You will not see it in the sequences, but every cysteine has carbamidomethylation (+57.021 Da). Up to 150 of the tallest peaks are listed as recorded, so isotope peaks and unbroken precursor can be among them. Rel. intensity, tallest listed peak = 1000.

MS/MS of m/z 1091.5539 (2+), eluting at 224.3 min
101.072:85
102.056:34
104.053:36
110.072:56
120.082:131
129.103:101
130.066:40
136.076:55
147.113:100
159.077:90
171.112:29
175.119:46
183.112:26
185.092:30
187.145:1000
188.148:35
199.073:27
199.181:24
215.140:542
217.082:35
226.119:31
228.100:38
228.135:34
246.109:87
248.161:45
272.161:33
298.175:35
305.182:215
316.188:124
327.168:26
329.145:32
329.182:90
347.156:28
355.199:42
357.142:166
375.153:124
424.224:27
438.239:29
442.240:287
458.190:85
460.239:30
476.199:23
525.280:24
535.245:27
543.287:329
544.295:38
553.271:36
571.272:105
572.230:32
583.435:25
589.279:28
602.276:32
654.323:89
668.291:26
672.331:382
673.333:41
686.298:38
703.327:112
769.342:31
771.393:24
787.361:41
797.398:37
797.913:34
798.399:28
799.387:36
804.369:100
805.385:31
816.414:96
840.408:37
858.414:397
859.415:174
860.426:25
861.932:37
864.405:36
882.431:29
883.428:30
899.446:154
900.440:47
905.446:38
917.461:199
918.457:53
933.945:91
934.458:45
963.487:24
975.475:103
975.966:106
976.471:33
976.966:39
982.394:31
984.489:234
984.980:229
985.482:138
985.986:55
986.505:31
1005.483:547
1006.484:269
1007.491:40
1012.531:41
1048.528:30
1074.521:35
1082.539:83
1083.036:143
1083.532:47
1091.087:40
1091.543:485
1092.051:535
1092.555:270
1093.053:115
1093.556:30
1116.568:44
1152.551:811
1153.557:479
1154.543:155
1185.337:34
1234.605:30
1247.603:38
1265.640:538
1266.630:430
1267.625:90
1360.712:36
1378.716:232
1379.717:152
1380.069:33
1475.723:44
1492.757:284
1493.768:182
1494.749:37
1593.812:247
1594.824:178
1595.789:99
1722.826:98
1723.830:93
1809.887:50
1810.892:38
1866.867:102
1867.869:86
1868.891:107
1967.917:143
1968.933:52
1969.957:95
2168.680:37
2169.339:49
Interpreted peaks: 147.113 y1; 248.161 y2; 305.182 y3; 442.240 y4; 543.287 y5; 672.331 y6; 858.414 y7; 1005.483 y8; 1152.551 y9; 1265.640 y10; 1378.716 y11; 1492.757 y12; 1593.812 y13; 797.398 y13²⁺; 1722.826 y14; 861.932 y14²⁺; 1809.887 y15; 905.446 y15²⁺; 933.945 y16²⁺; 984.489 y17²⁺; 215.140 b2; 316.188 b3; 460.239 b5; 589.279 b6; 804.369 b8; 917.461 b9; 129.103 y1-H2O; 424.224 y4-H2O; 525.280 y5-H2O; 654.323 y6-H2O; 840.408 y7-H2O; 1247.603 y10-H2O; 1360.712 y11-H2O; 1475.723 y12-NH3; 975.475 y17-H2O²⁺; 298.175 b3-H2O; 355.199 b4-H2O; 571.272 b6-H2O; 787.361 b8-NH3; 899.446 b9-H2O; 1012.531 b10-H2O; 187.145 a2; 1082.539 parent-H2O²⁺; 1083.036 parent-NH3²⁺; 1091.543 parent²⁺; 159.077 int. TG; 199.073 int. SE-H2O; 217.082 int. SE; 228.100 int. TGS-H2O; 228.135 int. NL; 246.109 int. TGS; 272.161 int. ITG; 329.182 int. TNL; 375.153 int. TGSE; 102.056 E immonium; 110.072 H immonium; 120.082 F immonium; 188.148 a2 iso1; 544.295 y5 iso1; 673.333 y6 iso1; 859.415 y7 iso1; 918.457 b9 iso1; 1006.484 y8 iso1; 1007.491 y8 iso2; 1083.532 parent-NH3²⁺ iso1; 1092.051 parent²⁺ iso1; 1092.555 parent²⁺ iso2; 1093.053 parent²⁺ iso3; 1153.557 y9 iso1; 1379.717 y11 iso1; 1493.768 y12 iso1; 1594.824 y13 iso1; 1723.830 y14 iso1; 1810.892 y15 iso1
Candidates:
  TITGSETNLLFFWETHGTK: 99%
Calculated mass: 2181.0742 Da | Error: +8.7 ppm | Explained intensity: 75% | Protein match: Interleukin-1 alpha (IL1A, P01583) | Taxon: Homo sapiens | Residues the ladder does not order: T1-I2

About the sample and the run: Derived from Homo sapiens. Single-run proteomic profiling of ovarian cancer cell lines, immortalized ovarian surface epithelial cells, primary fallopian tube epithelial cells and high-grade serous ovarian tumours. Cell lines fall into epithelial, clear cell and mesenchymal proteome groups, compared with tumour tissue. Recorded for this sample: material: cell line; strain: TYKNU. Peptides were produced with trypsin as the protease. Fragmentation = HCD.